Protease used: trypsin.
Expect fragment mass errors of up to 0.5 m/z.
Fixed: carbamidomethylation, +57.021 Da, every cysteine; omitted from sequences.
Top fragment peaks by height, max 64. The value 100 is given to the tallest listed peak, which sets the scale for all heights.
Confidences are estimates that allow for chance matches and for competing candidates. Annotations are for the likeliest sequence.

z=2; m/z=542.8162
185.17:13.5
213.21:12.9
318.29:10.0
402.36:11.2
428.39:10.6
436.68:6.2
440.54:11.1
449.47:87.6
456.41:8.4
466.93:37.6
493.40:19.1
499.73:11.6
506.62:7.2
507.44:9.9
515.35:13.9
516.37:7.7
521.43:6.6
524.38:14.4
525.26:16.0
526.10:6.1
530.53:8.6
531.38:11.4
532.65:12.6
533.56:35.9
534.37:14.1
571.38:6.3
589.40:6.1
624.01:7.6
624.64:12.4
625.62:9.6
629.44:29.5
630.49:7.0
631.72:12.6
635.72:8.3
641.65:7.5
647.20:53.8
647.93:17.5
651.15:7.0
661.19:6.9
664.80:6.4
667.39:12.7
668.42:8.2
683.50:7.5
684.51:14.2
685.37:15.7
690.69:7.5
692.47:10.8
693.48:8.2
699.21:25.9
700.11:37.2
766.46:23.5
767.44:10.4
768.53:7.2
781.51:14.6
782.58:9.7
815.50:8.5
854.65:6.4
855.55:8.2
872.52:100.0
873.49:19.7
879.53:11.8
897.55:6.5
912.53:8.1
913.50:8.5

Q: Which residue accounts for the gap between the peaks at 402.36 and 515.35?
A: The spacing of 112.99 matches leucine or isoleucine (L/I), whose residue mass is 113.08.

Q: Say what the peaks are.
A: 402.36 y3+; 515.35 y4+; 629.44 y5+; 815.50 y6+; 872.52 y7+; 436.68 y7++; 493.40 y8++; 213.21 b2+; 456.41 b4+; 683.50 b6+; 185.17 a2+; 533.56 p-H2O++; 630.49 y5+ M+1; 873.49 y7+ M+1

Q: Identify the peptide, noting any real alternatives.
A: VLGWNINLR
Assignment confidence: confident

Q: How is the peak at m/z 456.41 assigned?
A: The peak at m/z 456.41 belongs to b4+, i.e. the first 4 residues (VLGW), charge 1+.

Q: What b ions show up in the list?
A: b2, b4 and b6.

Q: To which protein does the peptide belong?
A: WD repeat-containing protein 37 (A0A8W8NCQ2), residues 483 to 491 (shared; other genes: 2).